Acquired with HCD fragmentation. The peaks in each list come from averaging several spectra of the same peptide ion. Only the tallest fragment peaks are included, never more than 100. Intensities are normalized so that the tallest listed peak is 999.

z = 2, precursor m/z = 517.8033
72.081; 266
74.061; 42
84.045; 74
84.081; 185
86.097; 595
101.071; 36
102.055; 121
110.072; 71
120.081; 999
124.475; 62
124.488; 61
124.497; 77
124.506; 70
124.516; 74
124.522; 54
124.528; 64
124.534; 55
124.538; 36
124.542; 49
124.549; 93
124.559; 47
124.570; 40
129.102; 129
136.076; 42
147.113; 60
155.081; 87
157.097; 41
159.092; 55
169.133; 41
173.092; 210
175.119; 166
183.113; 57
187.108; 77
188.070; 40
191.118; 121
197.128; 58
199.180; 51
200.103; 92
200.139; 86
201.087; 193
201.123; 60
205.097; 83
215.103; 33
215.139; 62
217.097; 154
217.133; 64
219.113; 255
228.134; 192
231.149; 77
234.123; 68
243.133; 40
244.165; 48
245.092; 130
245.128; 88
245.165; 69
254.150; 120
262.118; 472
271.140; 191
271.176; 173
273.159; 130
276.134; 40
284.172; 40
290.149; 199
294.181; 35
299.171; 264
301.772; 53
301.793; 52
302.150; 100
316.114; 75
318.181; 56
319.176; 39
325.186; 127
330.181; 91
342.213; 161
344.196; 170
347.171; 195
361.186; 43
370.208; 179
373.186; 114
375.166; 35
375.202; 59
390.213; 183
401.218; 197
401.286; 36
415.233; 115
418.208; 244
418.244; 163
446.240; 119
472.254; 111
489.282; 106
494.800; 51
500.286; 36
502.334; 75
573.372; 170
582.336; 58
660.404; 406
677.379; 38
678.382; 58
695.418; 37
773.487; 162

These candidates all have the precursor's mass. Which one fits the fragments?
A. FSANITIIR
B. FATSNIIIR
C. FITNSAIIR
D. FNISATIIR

D, FNISATIIR.

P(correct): 99%
Annotation:
74.061 T immonium
86.097 L/I immonium
120.081 F immonium
175.119 y1
234.123 a2
245.092 b2-NH3
262.118 b2
271.176 y2-NH3
375.202 b3
401.286 y3
502.334 y4
573.372 y5
660.404 y6
773.487 y7